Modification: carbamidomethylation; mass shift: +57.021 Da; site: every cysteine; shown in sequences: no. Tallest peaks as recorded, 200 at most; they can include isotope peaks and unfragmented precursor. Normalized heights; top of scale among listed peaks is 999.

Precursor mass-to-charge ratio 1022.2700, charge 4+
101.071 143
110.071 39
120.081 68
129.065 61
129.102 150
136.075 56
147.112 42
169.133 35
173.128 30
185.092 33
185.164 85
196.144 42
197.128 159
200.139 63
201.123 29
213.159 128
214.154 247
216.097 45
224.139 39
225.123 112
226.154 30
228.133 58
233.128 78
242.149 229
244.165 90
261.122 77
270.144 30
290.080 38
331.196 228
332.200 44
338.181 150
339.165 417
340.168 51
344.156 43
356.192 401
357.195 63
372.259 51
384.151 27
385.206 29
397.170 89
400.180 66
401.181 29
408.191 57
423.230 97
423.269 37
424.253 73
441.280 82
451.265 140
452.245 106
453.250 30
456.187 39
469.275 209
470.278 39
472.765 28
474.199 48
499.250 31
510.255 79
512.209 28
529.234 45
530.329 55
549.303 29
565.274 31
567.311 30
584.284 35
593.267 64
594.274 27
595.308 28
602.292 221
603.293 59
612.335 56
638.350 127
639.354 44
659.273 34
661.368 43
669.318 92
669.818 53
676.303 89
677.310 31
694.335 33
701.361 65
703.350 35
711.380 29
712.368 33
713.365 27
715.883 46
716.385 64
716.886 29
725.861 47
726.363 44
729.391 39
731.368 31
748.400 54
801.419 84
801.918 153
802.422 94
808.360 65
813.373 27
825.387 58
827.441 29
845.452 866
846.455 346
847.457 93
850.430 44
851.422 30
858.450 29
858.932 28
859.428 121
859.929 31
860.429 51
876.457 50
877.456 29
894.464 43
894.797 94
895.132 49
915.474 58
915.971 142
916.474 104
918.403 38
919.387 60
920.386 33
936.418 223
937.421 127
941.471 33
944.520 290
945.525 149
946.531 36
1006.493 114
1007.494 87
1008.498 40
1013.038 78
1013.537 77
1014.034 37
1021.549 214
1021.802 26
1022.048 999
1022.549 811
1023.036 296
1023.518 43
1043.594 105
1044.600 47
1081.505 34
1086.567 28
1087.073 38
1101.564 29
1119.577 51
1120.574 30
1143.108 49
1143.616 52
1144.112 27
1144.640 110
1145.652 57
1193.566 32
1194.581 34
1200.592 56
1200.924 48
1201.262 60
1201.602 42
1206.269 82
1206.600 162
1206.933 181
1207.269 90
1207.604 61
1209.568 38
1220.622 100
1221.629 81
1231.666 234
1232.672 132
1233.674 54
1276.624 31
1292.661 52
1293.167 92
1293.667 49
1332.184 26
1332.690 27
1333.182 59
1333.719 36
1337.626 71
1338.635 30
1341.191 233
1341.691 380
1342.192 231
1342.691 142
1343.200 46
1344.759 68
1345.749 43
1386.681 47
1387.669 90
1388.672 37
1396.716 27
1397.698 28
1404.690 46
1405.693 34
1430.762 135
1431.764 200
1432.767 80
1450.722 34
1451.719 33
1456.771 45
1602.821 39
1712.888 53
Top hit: QINLPYFGQTNQPPSDIKPDGSSQQLSTVVPSMGTKPK with an M+1 precursor, fairly high
Modified residues: none; Chemical formula: C179H286N48O59S; Share of listed intensity explained: 58%; Cleavages seen: 22 of 37; Protein: Apoptosis-stimulating of p53 protein 2 (TP53BP2, Q13625); Order not fixed by the main ion series: Q1-I2, P5-Y6, G8-N11, P14-D16, K18-Q25, G34-T35
Annotated peaks: 101.07 a1 | 120.08 imm. F | 129.10 y1-H2O | 136.08 imm. Y | 147.11 y1 | 169.13 internal-VP-CO | 173.13 internal-LS-CO | 185.09 internal-PS | 197.13 internal-VP | 200.14 internal-IN-CO | 201.12 internal-LS | 214.15 a2 | 216.10 internal-TN | 224.14 b2-H2O | 225.12 b2-NH3 | 226.15 y2-H2O | 228.13 internal-IN | 233.13 internal-PY-CO | 242.15 b2 | 244.17 y2 | 261.12 internal-PY | 338.18 b3-H2O | 339.17 b3-NH3 | 340.17 b3-NH3 isotope | 344.16 internal-QTN | 356.19 b3 | 357.20 b3 isotope | 372.26 y3 | 397.17 internal-PPSD | 408.19 internal-PYF | 423.23 y8^2+ | 441.28 a4 | 451.27 b4-H2O | 452.25 b4-NH3 | 453.25 b4-NH3 isotope | 469.28 b4 | 470.28 b4 isotope | 472.77 y9^2+ | 474.20 internal-PSMGT | 510.26 internal-PPSDI | 530.33 y5 | 549.30 b5-NH3 | 593.27 internal-PYFGQ | 594.27 internal-PYFGQ isotope | 602.29 internal-PSMGTK | 603.29 internal-PSMGTK isotope | 638.35 internal-PPSDIK | 639.35 internal-PPSDIK isotope | 661.37 y6 | 711.38 b6-H2O | 712.37 b6-NH3 | 713.37 b6-NH3 isotope | 729.39 b6 | 731.37 y7-NH3 | 748.40 y7 | 827.44 y8-H2O | 845.45 y8 | 846.46 y8 isotope | 847.46 y8 2nd isotope | 858.45 b7-H2O | 859.43 b7-NH3 | 860.43 b7-NH3 isotope | 876.46 b7 | 877.46 b7 isotope | 894.46 y26^3+ | 894.80 y26^3+ isotope | 895.13 y26^3+ 2nd isotope | 915.47 b8-H2O | 916.47 b8-H2O isotope | 944.52 y9 | 945.53 y9 isotope | 946.53 y9 2nd isotope | 1043.59 y10 | 1044.60 y10 isotope | 1086.57 y21^2+ | 1087.07 y21^2+ isotope | 1143.11 y22^2+ | 1143.62 y22^2+ isotope | 1144.11 y22^2+ 2nd isotope | 1144.64 y11 | 1145.65 y11 isotope | 1206.27 y34^3+ | 1206.60 y34^3+ isotope | 1206.93 y34^3+ 2nd isotope | 1207.27 y34^3+ 3rd isotope | 1231.67 y12 | 1232.67 y12 isotope | 1233.67 y12 2nd isotope | 1276.62 b11 | 1292.66 y25^2+ | 1293.17 y25^2+ isotope | 1293.67 y25^2+ 2nd isotope | 1332.18 y26-H2O^2+ | 1332.69 y26-H2O^2+ isotope | 1333.18 y26-H2O^2+ 2nd isotope | 1341.19 y26^2+ | 1341.69 y26^2+ isotope | 1342.19 y26^2+ 2nd isotope | 1342.69 y26^2+ 3rd isotope | 1344.76 y13 | 1386.68 b12-H2O | 1387.67 b12-NH3 | 1388.67 b12-NH3 isotope | 1396.72 y27-NH3^2+ | 1404.69 b12 | 1405.69 b12 isotope

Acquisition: The biological material was derived from Homo sapiens. Conditions of this sample: strain: HEK293; material: cells; extract: total proteome; method: SILAC labelling; fraction: 05. The peptides come from proteins digested with trypsin. Precursor fragmentation: HCD.